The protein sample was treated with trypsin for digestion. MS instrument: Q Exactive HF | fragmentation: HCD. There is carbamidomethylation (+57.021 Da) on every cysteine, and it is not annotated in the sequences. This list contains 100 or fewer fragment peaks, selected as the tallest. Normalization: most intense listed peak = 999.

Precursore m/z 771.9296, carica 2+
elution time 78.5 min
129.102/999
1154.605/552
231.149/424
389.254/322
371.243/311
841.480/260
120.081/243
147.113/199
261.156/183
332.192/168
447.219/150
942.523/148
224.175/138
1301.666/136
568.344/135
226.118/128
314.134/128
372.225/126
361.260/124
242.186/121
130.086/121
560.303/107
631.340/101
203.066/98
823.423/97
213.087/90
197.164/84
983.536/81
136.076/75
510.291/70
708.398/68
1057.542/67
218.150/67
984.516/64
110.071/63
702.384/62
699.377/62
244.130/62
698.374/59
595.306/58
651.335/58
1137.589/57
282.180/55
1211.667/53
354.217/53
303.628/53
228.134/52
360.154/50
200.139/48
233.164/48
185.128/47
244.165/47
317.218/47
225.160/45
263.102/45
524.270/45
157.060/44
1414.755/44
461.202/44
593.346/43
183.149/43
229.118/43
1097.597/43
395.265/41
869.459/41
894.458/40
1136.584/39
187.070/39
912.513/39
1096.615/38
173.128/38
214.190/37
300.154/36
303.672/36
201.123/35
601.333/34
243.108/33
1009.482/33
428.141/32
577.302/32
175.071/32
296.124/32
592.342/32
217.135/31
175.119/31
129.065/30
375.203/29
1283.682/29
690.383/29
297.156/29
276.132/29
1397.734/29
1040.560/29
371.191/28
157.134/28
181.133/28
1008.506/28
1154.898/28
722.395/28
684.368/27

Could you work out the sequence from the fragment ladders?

The 2+ precursor at m/z 771.9296 corresponds to a neutral mass of 1541.845 Da.

The y ladder begins at 19.018 (water plus a proton) and is read from the C-terminus:
y1 147.113: +128.095 = K
y2 261.156: +114.043 = N
y3 332.192: +71.036 = A
y4 447.219: +115.027 = D
y5 560.303: +113.084 = L/I
y6 631.340: +71.037 = A
y8 841.480: +210.140 = a gap that could be L/I + P
y9 942.523: +101.043 = T
y10 1057.542: +115.019 = D
y11 1154.605: +97.063 = P
y12 1301.666: +147.061 = F
y13 1414.755: +113.089 = L/I
Delta mass, final y ion to intact peptide (MH+): 128.10 = K

b series, read from the N-terminus, starting from a proton (1.007):
b2 242.186: +241.179 = a gap that could be K + L/I
b3 389.254: +147.068 = F
b5 601.333: +212.079 = a gap that could be D + P
b6 702.384: +101.051 = T
b8 912.513: +210.129 = a gap that could be L/I + P
b? 1211.667: +299.154 = a gap that could be L/I + W
From the last b ion to the whole peptide (MH+ - H2O): 313.17 = unidentified residues

From these steps alone: KLFPDT[210.129 Da]ALDANK. Any L could be I.

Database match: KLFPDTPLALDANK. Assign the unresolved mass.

210.129 = PL (calculated 210.137)
The whole peptide comes to 1541.845 Da, against 1541.845 measured.

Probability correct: 0.99
Peak annotations:
120.081	imm(F)
129.102	y1-18
130.086	y1-17
147.113	y1
157.134	internal-LA-28
185.128	internal-LA
187.070	internal-DA
201.123	internal-LD-28
213.087	internal-PD
214.190	a2
224.175	b2-18
225.160	b2-17
229.118	internal-LD
242.186	b2
244.130	y2-17
261.156	y2
282.180	internal-PLA
296.124	internal-PDT-18
300.154	internal-ALD
314.134	internal-PDT
332.192	y3
360.154	internal-FPD
361.260	a3
371.191	internal-ALDA
371.243	b3-18
372.225	b3-17
389.254	b3
395.265	internal-PLAL
447.219	y4
461.202	internal-FPDT
510.291	internal-PLALD
524.270	internal-PDTPL
560.303	y5
595.306	internal-PDTPLA
601.333	b5
631.340	y6
651.335	y12(2+)
684.368	b6-18
702.384	b6
841.480	y8
912.513	b8
942.523	y9
1057.542	y10
1136.584	y11-18
1154.605	y11
1211.667	b11
1301.666	y12
1397.734	y13-17
1414.755	y13